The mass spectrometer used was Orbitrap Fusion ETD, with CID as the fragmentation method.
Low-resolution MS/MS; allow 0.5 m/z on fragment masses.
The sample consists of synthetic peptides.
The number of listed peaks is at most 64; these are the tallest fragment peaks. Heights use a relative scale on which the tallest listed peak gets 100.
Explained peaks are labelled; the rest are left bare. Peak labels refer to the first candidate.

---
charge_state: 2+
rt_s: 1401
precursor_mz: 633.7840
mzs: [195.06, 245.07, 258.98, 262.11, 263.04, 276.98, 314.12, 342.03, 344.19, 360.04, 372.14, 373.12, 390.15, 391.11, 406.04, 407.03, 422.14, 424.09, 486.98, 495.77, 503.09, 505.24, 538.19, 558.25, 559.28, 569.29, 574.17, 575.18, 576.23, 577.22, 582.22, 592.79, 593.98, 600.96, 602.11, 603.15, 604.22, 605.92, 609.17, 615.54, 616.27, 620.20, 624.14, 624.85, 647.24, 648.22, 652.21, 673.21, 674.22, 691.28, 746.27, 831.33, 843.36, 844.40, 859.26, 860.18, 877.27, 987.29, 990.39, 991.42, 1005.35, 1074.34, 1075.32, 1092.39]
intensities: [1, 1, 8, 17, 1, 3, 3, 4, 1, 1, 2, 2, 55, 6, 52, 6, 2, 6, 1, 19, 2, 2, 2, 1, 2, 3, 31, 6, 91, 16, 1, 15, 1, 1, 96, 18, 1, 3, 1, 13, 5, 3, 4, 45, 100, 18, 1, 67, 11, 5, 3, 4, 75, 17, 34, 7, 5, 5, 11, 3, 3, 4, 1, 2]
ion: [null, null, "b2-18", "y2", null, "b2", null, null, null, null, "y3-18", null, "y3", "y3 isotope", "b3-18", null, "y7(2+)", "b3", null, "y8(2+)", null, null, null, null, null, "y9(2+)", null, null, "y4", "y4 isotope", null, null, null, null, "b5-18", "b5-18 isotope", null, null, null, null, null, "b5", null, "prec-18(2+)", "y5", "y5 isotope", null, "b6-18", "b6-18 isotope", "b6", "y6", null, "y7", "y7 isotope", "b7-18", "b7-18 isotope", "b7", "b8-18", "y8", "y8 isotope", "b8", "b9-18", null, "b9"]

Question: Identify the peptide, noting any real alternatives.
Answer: EM[Oxidation]M[Oxidation]PVAWQSR (confident, 99%)

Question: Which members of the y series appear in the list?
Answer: y2, y3, y4, y5, y6, y7, y8 and y9.